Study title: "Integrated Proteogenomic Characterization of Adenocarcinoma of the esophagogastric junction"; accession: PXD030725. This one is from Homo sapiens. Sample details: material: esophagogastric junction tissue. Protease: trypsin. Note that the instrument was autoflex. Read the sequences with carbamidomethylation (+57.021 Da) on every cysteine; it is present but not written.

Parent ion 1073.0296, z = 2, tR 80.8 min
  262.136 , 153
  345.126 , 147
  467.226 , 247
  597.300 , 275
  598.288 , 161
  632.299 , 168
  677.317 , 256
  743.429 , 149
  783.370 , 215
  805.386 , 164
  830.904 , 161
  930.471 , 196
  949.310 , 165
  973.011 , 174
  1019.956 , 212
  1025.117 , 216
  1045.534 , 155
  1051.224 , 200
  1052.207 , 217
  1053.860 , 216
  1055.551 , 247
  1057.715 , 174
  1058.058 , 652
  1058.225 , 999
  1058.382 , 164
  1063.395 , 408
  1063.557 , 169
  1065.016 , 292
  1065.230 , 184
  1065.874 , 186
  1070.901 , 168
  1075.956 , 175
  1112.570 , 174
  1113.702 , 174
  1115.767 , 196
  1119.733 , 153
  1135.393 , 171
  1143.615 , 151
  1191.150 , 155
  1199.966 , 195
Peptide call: SFTNQVMAQIELWTHPDK
Assignment confidence: 45%
Explained peaks:
262.136: y2
597.300: y5
677.317: b6
783.370: y6